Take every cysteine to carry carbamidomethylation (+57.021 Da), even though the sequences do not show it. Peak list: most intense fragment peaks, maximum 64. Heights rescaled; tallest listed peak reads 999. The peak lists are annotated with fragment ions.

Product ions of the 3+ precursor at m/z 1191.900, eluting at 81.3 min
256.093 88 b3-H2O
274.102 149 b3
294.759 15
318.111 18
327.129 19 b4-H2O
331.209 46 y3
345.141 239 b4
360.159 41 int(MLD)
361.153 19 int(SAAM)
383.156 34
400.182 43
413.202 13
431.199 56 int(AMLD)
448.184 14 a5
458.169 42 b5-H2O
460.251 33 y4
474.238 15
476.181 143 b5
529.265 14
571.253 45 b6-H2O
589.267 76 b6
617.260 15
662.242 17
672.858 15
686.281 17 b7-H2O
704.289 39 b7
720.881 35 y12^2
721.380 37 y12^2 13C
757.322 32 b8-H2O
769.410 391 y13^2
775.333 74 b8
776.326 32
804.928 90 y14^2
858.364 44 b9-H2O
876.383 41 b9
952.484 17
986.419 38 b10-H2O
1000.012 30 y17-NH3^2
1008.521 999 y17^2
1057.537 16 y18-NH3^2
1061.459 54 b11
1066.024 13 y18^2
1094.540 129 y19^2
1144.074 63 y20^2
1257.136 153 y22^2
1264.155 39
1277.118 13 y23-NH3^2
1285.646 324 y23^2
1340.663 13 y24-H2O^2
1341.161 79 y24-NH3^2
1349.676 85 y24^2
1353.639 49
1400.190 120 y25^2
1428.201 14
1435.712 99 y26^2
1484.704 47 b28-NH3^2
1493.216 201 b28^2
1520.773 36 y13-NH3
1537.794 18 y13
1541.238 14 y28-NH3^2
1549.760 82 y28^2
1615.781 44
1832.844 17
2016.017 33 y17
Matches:
1. DSAAMLDATQGPEVGDPYFAPPPQRPYLEEVGR	99%
Theoretical neutral mass: 3572.6882 Da; Bonds covered: 19 of 32; From protein: Amidase family protein (MXAN_2852, Q1D8G0); Protein positions: 220-252; Precursor neutral mass: 3572.678 Da

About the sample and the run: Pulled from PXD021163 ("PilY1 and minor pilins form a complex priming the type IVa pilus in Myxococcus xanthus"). Species of origin: Myxococcus xanthus DK 1622. Experimental condition: strain: DK1622 derivative. Proteins were digested with trypsin. Instrument: Q Exactive.